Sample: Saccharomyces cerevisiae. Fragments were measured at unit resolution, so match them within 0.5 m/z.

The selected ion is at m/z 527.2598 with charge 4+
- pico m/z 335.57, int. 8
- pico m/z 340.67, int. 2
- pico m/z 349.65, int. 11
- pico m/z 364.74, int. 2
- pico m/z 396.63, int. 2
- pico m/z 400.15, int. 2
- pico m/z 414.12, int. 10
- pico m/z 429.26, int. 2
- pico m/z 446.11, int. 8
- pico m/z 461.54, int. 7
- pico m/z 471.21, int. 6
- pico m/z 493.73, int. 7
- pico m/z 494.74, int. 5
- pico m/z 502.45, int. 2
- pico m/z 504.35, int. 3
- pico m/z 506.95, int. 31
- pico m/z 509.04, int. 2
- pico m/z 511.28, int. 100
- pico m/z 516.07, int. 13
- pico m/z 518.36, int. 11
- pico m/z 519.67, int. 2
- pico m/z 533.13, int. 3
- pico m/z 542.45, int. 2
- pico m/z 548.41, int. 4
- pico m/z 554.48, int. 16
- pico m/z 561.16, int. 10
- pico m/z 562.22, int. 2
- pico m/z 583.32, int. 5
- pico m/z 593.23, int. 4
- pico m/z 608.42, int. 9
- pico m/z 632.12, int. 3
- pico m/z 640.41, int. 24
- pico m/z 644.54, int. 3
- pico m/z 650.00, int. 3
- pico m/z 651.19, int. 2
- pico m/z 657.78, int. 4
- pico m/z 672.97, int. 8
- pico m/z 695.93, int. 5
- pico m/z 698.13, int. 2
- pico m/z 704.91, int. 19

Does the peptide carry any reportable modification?
Yes. Reportable: a TMT 6/10/11-plex tag on the N-terminus, oxidation on M10 and a TMT 6/10/11-plex tag on K12.

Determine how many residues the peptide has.
Peptide length = 13 residues.

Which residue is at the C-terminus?
Arginine, i.e. R.

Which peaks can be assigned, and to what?
* 583.32 = y7^2
* 640.41 = y8^2
* 704.91 = y9^2
* 516.07 = y10^3
* 554.48 = y11^3
* 446.11 = b2
* 561.16 = b3
* 349.65 = b4^2
* 414.12 = b5^2
* 471.21 = b6^2
* 657.78 = b9^2
* 562.22 = b3 13C

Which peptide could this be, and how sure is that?
(+229.16)-SEDHENDEEM(+15.99)IK(+229.16)R
Assignment confidence: 99%

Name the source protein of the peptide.
Intermembrane lipid transfer protein VPS13 (VPS13, Q07878), residues 93 to 105.